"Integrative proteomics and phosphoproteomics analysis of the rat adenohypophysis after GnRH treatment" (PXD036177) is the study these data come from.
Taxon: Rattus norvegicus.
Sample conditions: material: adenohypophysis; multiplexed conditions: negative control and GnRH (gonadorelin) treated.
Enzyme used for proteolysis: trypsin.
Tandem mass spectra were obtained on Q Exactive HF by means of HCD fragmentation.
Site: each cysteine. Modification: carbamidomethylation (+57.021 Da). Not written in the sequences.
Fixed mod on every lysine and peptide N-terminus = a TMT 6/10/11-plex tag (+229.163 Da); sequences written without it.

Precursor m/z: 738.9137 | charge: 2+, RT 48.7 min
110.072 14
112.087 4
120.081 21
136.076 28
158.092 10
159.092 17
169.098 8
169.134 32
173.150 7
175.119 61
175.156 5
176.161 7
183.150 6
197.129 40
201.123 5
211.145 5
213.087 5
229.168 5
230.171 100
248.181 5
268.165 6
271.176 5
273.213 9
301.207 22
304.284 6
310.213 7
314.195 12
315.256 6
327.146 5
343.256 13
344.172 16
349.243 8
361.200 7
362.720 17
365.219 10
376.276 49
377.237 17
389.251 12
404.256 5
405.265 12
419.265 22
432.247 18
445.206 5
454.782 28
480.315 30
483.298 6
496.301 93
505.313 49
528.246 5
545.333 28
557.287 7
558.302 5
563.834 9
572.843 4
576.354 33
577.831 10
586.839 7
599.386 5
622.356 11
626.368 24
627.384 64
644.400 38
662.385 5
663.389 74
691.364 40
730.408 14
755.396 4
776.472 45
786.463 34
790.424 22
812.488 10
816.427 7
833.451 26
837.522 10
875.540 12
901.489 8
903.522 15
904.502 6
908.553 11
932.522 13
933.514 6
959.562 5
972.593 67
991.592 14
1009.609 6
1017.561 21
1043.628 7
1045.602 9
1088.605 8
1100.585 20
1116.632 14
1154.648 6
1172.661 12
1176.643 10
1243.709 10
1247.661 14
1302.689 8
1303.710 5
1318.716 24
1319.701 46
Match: FQADVLNVWR
Assignment confidence: 0.99
Modifications: only the fixed ones
Elemental formula: C66[13C]4H106N17[15N]O17
Monoisotopic mass: 1475.8088 Da
Precursor mass error: +2.7 ppm
Matched intensity: 26%
Bond coverage: 8 of 9
From protein: Plasmalemma vesicle-associated protein (Plvap, Q9WV78)
Position in protein: 232-241
Precursor neutral mass: 1475.813 Da
Peaks accounted for: 112.087 (imm. R-NH3), 120.081 (imm. F), 158.092 (y1-NH3), 159.092 (imm. W), 175.119 (y1), 230.171 (intact tag), 344.172 (y2-NH3), 349.243 (a1), 361.200 (y2), 377.237 (b1), 557.287 (y4-NH3), 691.364 (b4), 730.408 (parent-NH3 2+), 786.463 (y6), 790.424 (b5), 901.489 (y7), 903.522 (b6), 1017.561 (b7), 1100.585 (y9), 1116.632 (b8), 1302.689 (b9)
Likely interfering peptide: IHFPLATYAPVISAEK, 3+, precursor 739.10. Ions: 376.276 (y1), 480.315 (b2), 576.354 (y3), 627.384 (b3), 663.389 (y4), 776.472 (y5), 837.522 (b5), 875.540 (y6), 908.553 (b6), 972.593 (y7), 1009.609 (b7), 1043.628 (y8), 1172.661 (b8), 1243.709 (b9)